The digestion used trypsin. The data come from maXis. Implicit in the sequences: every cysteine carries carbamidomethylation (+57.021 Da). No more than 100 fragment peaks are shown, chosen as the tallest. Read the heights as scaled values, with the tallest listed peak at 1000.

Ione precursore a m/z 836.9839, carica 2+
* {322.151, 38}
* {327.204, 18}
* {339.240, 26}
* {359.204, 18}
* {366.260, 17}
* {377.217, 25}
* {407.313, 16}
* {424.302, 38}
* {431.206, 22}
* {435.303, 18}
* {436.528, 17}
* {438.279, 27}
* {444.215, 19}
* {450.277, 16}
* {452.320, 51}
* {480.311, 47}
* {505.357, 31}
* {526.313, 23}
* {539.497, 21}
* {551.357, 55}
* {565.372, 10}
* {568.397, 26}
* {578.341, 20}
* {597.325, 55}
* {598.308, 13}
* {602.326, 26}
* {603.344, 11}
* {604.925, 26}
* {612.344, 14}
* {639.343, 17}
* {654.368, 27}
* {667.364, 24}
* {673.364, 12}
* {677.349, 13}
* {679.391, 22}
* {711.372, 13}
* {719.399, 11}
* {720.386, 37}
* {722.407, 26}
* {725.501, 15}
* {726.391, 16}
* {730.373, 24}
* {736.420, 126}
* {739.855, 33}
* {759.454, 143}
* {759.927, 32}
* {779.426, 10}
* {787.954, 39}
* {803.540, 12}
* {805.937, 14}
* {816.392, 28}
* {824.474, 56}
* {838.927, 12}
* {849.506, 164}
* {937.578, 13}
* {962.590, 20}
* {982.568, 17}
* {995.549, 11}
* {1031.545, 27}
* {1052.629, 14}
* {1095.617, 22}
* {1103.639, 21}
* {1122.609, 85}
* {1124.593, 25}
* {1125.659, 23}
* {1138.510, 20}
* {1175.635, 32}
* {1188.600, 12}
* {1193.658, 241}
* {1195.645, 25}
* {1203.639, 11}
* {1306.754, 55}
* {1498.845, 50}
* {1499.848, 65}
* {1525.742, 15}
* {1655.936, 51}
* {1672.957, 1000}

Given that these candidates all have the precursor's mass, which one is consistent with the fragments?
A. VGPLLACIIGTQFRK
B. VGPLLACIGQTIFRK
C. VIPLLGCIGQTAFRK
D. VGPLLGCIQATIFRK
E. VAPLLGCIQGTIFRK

A (VGPLLACIIGTQFRK). For the b and y ions, the match counts are 15 for A, 11 for B, 1 for C, 5 for D and 7 for E.

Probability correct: 0.99
Fragment assignments:
- 1672.957: precursor
- 1193.658: y_10
- 849.506: y_7
- 736.420: y_6
- 1122.609: y_9
- 1499.848: y_13-NH3
- 824.474: b_8
- 1306.754: y_11
- 551.357: b_6
- 597.325: y_10++
- 1498.845: y_13-H2O
- 480.311: b_5
- 1175.635: y_10-H2O
- 1095.617: b_11
- 679.391: y_5
- 962.590: y_8
- 578.341: y_4
- 450.277: y_3
- 711.372: b_7